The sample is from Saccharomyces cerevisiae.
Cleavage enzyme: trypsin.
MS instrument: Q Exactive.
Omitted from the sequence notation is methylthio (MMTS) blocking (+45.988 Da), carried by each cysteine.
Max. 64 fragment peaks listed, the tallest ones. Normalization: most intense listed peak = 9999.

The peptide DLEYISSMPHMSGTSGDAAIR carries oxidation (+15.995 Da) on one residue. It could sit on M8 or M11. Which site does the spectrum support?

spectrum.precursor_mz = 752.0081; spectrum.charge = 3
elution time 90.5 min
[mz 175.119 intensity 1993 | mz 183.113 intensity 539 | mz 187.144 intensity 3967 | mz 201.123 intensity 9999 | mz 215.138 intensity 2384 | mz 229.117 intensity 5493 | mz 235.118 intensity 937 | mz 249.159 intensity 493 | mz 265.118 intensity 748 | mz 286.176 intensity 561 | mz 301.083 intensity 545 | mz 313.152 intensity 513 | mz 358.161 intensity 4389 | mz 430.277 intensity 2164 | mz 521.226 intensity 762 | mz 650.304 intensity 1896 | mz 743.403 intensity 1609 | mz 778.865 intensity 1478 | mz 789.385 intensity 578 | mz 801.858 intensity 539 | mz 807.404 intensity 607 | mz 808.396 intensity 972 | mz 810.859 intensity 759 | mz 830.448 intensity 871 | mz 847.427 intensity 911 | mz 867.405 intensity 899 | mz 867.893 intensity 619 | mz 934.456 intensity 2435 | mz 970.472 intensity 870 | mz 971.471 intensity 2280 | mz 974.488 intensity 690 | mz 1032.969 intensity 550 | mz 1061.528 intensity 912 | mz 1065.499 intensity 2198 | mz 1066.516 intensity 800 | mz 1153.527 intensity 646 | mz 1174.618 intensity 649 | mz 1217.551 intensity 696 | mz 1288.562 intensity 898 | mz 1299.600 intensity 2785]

The modification lies on M8, hence DLEYISSM(ox)PHMSGTSGDAAIR. A fit to y13 2+ at 650.304, y11 at 1065.499 and y13 at 1299.600 is obtained with M8 and not with M11.

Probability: 0.99
Peaks accounted for:
175.119 → y1
430.277 → y4
847.427 → y9
934.456 → y10
1065.499 → y11
1299.600 → y13
650.304 → y13 2+
810.859 → y16 2+
867.405 → y17 2+
229.117 → b2
358.161 → b3
521.226 → b4
778.865 → y16-CH4SO 2+
801.858 → y16-H2O 2+
201.123 → a2
235.118 → internal PH